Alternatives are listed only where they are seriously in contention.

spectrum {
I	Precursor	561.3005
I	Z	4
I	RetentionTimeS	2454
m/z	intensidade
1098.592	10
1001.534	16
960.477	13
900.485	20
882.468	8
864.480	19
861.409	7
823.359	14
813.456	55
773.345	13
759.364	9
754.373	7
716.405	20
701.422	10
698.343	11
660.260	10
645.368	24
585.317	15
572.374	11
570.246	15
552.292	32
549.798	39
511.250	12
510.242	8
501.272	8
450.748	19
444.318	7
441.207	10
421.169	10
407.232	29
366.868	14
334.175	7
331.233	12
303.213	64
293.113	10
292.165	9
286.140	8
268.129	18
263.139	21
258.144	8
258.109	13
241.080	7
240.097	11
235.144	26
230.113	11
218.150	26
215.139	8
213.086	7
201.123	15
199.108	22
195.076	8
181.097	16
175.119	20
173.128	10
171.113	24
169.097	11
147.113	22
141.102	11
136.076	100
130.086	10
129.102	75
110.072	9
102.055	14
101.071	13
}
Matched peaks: 175.119 = y1 | 303.213 = y2 | 645.368 = y6 | 716.405 = y7 | 813.456 = y8 | 407.232 = y8²⁺ | 900.485 = y9 | 450.748 = y9²⁺ | 1001.534 = y10 | 501.272 = y10²⁺ | 1098.592 = y11 | 549.798 = y11²⁺ | 366.868 = y11³⁺ | 585.317 = y12²⁺ | 263.139 = b2 | 960.477 = b9 | 235.144 = a2 | 141.102 = internal AP-CO | 169.097 = internal AP | 171.113 = internal GL | 181.097 = internal PT-H2O | 199.108 = internal PT | 230.113 = internal QE-CO | 240.097 = internal QE-H2O | 258.109 = internal QE | 268.129 = internal PTS-H2O | 286.140 = internal PTS | 292.165 = internal YK | 441.207 = internal PGTGQ | 511.250 = internal PTSPAG | 101.071 = immonium Q | 102.055 = immonium E | 136.076 = immonium Y
Top candidate: VYKPGTGQEIAPTSPAGGLDKR (99%)
Modifications: none
Monoisotopic mass: 2241.1753 Da
Precursor error: -1.1 ppm
Intensity explained: 63%
Bonds covered: 11 of 21
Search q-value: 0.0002
Protein match: Transcription factor (stwl, Q24156)
Position in protein: 725-746
Taxon: Drosophila melanogaster
Observed mass: 2241.173 Da
Residues whose order the peaks leave open: V1-Y2, K3-E9, G17-D20

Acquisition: The sample analysed here came from Drosophila melanogaster. The enzyme used for digestion was trypsin. Spectra from Q Exactive, fragmentation method HCD.